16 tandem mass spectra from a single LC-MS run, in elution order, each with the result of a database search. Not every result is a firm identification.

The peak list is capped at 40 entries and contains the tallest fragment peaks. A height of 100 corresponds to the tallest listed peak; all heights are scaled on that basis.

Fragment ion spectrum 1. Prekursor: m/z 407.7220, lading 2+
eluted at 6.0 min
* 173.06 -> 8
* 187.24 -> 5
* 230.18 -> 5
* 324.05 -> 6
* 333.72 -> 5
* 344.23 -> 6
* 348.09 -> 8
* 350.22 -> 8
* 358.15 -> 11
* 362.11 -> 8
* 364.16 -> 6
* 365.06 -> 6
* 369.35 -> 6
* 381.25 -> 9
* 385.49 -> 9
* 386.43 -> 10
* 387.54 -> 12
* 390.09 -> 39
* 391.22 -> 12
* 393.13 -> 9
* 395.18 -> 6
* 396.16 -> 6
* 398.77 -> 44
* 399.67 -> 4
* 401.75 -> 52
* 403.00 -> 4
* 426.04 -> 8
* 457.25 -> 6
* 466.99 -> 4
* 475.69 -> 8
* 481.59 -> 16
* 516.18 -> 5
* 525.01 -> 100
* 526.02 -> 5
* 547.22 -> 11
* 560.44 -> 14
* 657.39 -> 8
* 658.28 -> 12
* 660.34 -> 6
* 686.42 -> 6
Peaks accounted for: no ion series assigned
Leading candidate: unassigned

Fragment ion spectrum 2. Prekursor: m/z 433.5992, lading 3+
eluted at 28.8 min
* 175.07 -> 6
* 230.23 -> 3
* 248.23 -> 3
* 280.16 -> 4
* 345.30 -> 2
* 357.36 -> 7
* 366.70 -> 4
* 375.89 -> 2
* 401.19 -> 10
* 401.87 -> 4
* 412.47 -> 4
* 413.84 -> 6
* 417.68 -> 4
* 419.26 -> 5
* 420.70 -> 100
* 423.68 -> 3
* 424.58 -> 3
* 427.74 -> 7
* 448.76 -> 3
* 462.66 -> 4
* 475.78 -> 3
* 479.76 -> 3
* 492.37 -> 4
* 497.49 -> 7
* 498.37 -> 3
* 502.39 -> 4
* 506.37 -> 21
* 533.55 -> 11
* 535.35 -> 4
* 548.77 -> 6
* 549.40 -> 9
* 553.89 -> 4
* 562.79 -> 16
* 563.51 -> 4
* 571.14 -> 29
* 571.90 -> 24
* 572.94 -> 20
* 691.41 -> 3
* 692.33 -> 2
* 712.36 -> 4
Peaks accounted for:
175.07 y1
549.40 y5
712.36 y6
506.37 b5++
562.79 b6++
Leading candidate: [TMT6plex]-K[TMT6plex]YSSSLR
Confidence: 0.85
Precursor error: -0.2 ppm
Protein: Pleckstrin homology-like domain family B member 2 (PHLDB2, Q86SQ0)
Species: Homo sapiens

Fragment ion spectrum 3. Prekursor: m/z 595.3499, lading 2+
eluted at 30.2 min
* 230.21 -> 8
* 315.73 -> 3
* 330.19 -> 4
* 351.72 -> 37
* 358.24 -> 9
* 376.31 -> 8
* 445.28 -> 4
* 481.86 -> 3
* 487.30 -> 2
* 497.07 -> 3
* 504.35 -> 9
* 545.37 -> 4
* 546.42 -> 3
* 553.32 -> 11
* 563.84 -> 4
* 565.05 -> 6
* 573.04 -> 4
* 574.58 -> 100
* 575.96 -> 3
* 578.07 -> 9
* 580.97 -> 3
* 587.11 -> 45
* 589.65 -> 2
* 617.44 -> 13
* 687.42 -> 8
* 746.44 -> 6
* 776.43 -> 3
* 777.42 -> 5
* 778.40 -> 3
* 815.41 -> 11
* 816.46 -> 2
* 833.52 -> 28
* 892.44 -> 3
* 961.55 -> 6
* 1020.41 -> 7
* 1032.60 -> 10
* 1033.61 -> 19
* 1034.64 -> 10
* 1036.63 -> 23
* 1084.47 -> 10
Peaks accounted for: no ion series assigned
Leading candidate: unknown

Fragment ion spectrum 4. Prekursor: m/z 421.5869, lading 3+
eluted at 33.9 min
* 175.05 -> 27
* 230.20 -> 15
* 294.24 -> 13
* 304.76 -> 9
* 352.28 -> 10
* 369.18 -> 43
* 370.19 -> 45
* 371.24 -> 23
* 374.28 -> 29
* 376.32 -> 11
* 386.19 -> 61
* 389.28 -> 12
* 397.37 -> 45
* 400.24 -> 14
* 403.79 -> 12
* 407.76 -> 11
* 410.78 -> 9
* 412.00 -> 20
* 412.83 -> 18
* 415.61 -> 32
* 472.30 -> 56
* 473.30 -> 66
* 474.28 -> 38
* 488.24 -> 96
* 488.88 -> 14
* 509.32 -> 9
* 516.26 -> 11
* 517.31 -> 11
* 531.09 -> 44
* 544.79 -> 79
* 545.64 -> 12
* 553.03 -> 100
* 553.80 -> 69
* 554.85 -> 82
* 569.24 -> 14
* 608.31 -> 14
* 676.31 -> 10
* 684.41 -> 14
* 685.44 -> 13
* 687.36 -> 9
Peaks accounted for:
175.05 y1
389.28 y3
352.28 y6++
473.30 b2
488.24 b7++
544.79 b8++
415.61 precursor-H2O+++
Leading candidate: [TMT6plex]-SRSASRTLR
Confidence: 0.75

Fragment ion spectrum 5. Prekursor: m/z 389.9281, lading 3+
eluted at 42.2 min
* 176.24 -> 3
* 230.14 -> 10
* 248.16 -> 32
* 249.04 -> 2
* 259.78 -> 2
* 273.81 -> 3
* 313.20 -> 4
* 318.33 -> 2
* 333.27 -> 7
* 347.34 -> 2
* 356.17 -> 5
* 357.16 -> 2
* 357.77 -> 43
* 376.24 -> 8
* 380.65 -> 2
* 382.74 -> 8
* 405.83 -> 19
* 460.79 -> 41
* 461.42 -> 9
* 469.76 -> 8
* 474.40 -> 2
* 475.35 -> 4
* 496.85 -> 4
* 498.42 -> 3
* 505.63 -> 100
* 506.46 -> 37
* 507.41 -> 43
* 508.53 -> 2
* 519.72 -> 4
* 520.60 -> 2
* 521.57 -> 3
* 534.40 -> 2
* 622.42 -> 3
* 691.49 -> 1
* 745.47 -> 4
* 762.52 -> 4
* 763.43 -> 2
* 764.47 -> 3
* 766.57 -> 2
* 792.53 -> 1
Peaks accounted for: no ion series assigned
Leading candidate: no reliable match

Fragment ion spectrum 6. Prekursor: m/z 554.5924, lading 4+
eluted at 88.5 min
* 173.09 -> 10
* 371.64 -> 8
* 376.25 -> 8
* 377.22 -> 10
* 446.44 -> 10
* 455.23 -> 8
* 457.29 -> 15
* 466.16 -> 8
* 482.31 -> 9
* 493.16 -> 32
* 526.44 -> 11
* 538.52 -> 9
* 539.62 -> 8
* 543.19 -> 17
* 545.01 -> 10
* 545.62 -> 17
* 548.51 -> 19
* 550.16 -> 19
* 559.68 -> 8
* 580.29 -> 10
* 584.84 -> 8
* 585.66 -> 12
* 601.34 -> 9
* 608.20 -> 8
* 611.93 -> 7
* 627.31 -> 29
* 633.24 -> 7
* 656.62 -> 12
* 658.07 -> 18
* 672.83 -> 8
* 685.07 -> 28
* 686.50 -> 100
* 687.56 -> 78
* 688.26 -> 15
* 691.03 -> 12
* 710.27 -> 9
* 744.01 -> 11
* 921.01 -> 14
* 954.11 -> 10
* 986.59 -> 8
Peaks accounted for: no ion series assigned
Leading candidate: no confident match

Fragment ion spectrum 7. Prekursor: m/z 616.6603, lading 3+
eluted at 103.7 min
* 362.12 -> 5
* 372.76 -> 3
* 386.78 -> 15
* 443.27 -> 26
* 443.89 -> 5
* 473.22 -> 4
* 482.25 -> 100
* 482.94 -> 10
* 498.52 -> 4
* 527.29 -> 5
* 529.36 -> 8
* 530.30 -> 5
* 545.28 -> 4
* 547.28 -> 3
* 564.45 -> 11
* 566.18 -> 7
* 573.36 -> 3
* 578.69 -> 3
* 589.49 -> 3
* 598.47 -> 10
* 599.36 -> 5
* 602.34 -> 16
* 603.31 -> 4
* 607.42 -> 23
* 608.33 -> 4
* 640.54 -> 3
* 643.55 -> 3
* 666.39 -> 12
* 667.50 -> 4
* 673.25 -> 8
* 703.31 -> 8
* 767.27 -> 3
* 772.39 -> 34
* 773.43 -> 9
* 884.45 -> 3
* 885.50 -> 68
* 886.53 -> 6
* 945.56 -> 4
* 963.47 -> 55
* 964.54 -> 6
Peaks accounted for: no ion series assigned
Leading candidate: unknown

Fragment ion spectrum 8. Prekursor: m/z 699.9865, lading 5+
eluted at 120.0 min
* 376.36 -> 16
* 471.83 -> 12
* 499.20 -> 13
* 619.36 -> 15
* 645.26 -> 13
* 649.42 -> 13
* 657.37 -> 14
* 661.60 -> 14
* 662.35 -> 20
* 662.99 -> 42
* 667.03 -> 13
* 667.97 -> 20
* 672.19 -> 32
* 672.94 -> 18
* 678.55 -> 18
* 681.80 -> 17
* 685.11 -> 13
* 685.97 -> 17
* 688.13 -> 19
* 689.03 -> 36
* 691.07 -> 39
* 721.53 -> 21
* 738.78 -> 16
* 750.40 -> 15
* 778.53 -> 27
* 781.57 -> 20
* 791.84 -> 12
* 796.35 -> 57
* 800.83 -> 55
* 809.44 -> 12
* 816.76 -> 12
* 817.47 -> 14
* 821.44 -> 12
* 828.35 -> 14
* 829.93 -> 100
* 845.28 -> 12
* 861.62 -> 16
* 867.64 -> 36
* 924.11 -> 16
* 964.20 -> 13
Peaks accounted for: no ion series assigned
Leading candidate: no peptide assigned

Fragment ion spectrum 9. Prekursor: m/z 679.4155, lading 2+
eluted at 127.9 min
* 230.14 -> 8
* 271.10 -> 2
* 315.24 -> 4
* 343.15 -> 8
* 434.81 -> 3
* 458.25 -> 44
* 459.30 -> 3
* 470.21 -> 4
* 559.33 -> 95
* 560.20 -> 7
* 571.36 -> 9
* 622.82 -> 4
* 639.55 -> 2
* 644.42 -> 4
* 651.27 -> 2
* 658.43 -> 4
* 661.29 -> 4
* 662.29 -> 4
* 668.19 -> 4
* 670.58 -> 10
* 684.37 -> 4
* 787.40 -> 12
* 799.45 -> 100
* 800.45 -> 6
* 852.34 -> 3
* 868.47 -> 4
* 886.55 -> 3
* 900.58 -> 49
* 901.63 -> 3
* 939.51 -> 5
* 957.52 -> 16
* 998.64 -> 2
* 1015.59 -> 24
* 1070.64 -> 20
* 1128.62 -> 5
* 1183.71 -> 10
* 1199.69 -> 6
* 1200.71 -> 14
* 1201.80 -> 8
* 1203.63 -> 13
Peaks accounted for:
559.33 y5
787.40 y7
900.58 y8
1015.59 y9
343.15 b1
458.25 b2
571.36 b3
684.37 b4
799.45 b5
886.55 b6
957.52 b7
1070.64 b8
1183.71 b9
998.64 y9-NH3
868.47 b6-H2O
939.51 b7-H2O
315.24 a1
670.58 precursor-H2O++
459.30 b2 iso1
560.20 y5 iso1
800.45 b5 iso1
901.63 y8 iso1
Leading candidate: [TMT6plex]-IDILDSALLR
Confidence: 0.90
Precursor error: -1.1 ppm

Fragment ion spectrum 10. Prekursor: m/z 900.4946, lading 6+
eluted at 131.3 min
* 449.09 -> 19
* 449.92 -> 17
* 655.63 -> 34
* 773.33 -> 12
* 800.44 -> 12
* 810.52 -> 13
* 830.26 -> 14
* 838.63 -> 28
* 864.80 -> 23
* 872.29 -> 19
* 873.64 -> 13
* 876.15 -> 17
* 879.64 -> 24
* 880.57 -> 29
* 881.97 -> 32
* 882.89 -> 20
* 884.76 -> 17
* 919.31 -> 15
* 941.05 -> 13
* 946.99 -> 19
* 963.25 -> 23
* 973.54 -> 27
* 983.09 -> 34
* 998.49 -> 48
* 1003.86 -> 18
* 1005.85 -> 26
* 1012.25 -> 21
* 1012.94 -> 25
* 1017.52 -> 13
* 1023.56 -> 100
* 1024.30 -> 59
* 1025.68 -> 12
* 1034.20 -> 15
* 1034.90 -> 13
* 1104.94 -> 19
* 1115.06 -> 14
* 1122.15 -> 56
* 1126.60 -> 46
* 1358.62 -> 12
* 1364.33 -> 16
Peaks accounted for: no ion series assigned
Leading candidate: no peptide assigned

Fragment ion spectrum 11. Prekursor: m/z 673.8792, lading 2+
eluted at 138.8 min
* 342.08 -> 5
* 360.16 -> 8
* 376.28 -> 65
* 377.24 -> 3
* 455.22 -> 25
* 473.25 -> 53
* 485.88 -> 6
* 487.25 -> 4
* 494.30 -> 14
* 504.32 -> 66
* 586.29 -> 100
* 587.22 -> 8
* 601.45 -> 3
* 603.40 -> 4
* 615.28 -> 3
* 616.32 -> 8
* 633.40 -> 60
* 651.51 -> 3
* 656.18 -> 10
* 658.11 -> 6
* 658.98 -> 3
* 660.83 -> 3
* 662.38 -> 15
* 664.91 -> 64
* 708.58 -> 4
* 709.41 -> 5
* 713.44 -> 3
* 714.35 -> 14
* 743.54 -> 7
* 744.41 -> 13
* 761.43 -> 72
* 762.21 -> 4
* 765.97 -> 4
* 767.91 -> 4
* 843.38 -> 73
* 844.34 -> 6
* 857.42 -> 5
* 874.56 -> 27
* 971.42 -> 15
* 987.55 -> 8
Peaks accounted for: no ion series assigned
Leading candidate: no confident match

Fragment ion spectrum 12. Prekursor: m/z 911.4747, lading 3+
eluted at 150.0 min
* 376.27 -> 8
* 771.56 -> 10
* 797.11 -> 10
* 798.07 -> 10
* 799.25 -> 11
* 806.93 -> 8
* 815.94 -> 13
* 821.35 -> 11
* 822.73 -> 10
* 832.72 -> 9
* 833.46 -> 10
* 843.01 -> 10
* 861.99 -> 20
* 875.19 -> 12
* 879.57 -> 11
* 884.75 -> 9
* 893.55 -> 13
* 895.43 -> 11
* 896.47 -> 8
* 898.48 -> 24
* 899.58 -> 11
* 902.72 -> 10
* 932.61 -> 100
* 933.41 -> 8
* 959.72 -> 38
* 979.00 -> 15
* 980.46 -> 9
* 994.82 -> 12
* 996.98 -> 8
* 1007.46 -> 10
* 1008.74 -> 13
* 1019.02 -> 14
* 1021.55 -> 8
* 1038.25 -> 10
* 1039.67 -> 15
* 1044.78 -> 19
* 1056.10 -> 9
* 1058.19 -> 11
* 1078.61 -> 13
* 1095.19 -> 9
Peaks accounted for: no ion series assigned
Leading candidate: no reliable match

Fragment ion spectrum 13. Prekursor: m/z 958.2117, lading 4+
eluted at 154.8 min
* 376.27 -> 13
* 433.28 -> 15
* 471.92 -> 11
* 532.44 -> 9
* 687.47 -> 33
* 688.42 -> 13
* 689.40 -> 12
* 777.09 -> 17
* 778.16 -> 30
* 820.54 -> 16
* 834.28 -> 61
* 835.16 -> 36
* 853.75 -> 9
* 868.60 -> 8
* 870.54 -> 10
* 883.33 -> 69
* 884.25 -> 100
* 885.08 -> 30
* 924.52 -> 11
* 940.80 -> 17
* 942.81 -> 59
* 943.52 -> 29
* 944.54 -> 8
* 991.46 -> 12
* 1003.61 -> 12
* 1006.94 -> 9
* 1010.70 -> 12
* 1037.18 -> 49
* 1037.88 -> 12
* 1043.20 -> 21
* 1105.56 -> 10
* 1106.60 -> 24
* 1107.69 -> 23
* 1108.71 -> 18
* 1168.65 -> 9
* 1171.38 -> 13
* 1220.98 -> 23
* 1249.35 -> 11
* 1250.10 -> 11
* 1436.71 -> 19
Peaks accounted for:
1220.98 y8
942.81 y14++
532.44 b9++
1037.88 b18++
376.27 y1 or a3
1006.94 y15++ or y6
Leading candidate: [Acetyl]-METEELSSNQEDAVIVEQPEVIPLTEDQEEK[TMT6plex]
Confidence: 0.60

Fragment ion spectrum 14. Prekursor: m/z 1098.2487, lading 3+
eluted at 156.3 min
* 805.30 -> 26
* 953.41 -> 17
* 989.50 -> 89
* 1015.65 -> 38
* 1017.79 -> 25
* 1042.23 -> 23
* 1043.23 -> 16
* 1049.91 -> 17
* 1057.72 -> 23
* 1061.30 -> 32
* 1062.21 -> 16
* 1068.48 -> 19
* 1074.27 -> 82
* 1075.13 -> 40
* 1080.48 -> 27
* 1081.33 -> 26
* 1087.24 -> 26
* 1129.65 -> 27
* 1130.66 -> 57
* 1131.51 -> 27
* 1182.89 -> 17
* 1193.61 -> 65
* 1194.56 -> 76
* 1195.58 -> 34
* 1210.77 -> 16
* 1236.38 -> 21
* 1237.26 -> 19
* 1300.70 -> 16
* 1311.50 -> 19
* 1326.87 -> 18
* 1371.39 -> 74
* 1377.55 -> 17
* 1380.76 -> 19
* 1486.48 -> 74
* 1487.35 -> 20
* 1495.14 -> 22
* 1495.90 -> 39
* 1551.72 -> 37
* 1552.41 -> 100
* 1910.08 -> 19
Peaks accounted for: no ion series assigned
Leading candidate: no reliable match

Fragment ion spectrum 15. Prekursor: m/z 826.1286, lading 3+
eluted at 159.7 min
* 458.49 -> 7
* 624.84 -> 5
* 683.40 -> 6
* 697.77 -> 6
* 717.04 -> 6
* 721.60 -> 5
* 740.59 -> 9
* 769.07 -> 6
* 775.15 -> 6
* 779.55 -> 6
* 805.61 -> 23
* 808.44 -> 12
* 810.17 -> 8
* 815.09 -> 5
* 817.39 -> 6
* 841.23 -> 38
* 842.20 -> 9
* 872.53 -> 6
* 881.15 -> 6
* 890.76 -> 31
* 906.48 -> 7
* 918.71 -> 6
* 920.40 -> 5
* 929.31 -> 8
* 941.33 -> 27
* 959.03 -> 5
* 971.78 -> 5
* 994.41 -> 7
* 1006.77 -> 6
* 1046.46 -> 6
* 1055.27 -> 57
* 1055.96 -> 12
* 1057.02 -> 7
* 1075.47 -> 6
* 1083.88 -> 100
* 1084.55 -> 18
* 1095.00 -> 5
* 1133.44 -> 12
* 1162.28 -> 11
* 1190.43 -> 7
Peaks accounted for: no ion series assigned
Leading candidate: unassigned

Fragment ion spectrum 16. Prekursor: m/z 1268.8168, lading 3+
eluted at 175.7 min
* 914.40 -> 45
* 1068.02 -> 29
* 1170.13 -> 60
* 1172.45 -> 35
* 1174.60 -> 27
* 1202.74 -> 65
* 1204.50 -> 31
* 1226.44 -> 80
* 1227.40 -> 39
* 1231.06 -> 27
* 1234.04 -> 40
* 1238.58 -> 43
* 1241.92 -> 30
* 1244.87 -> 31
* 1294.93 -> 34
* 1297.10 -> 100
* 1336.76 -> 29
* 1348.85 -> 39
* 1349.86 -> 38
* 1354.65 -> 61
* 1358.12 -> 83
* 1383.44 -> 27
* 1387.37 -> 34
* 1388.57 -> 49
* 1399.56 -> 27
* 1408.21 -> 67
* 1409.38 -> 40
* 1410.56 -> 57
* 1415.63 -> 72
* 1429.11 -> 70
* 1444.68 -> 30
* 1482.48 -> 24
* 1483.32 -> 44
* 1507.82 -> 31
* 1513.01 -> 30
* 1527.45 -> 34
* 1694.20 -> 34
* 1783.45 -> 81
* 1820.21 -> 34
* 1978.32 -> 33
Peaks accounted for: no ion series assigned
Leading candidate: no confident match

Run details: The sample was obtained from Homo sapiens. Experimental condition: fraction: 17. Protease for the digest: trypsin. For these measurements the instrument was Orbitrap Fusion Lumos and fragmentation was done by CID. Fragment tolerance: 0.5 m/z.